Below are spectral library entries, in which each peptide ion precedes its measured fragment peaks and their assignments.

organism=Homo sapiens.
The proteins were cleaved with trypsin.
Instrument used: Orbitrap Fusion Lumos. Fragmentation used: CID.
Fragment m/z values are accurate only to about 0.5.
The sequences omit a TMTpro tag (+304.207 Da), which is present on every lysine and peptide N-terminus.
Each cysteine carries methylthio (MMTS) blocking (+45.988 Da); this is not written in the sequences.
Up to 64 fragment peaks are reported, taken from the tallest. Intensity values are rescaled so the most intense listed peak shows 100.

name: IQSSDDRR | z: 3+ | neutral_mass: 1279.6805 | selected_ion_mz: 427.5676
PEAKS
136.6 [3%]
157.4 [3%]
166.1 [100%] y2^2
175.1 [17%] y1
176.3 [2%]
195.6 [5%]
215.0 [4%]
223.7 [76%] y3^2
272.2 [5%]
273.7 [2%]
281.2 [3%] y4^2
290.1 [2%]
294.7 [20%]
314.1 [4%]
324.6 [4%] y5^2
331.3 [10%] y2
338.3 [2%]
351.7 [2%] b4-18^2
368.3 [3%] y6^2
388.3 [3%]
389.7 [4%]
395.5 [7%]
401.6 [4%]
402.8 [19%]
409.3 [8%] b5-18^2
410.2 [6%]
411.3 [2%]
413.6 [3%]
415.8 [20%]
417.5 [3%]
418.3 [24%] b1
421.7 [60%] prec-18^3
422.6 [3%]
435.3 [3%]
451.3 [11%]
477.2 [9%]
525.3 [3%]
526.4 [4%]
544.1 [5%]
545.1 [4%]
546.3 [9%] b2
551.6 [6%]
552.4 [7%]
553.8 [19%] b7^2
560.3 [19%]
560.9 [57%]
562.1 [36%]
562.9 [53%]
564.0 [11%]
574.7 [5%]
576.0 [11%]
576.8 [4%]
588.3 [2%]
589.4 [2%]
631.3 [2%] y5-17
633.3 [3%] b3
675.3 [3%]
693.4 [10%]
718.3 [7%] y6-17
835.4 [26%] b5
836.4 [6%] b5 13C
949.5 [2%]
950.5 [38%] b6
951.5 [14%] b6 13C
Confidence: 0.99

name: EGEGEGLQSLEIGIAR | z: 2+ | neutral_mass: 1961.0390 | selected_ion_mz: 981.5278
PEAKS
375.1 [7%]
416.3 [9%] y4
434.3 [12%] b1
463.2 [12%] a2
529.3 [20%] y5
560.3 [33%]
620.3 [28%] b3
658.4 [9%] y6
659.4 [11%] b4-18
665.4 [9%]
683.4 [9%]
771.5 [7%] y7
806.4 [28%] b5
822.4 [15%]
823.3 [6%]
851.3 [11%]
858.5 [22%] y8
863.4 [11%] b6
869.4 [15%]
880.4 [21%]
889.4 [100%]
890.2 [7%]
924.9 [13%]
938.5 [8%]
948.6 [10%]
950.6 [10%]
963.7 [23%]
964.5 [15%]
972.7 [49%] prec-18^2
973.5 [17%]
986.5 [8%] y9
1007.5 [41%]
1094.6 [65%]
1099.6 [7%] y10
1104.5 [15%] b8
1141.5 [10%]
1156.7 [42%] y11
1157.8 [14%] y11 13C
1191.6 [10%] b9
1280.6 [52%]
1286.7 [7%] b10-18
1287.7 [11%] b10-17
1304.6 [18%] b10
1342.8 [50%] y13
1343.8 [9%] y13 13C
1381.7 [31%]
1403.6 [34%]
1433.7 [20%] b11
1482.7 [39%]
1528.8 [42%] y15
1529.8 [11%]
1547.0 [15%]
1553.8 [28%]
1640.8 [44%]
1788.0 [10%] b15
1789.0 [8%] b15 13C
1800.9 [16%]
1802.0 [36%]
1803.0 [18%]
1803.9 [15%]
1804.9 [15%]
1805.9 [20%]
1807.0 [12%]
1808.0 [10%]
Confidence: 0.99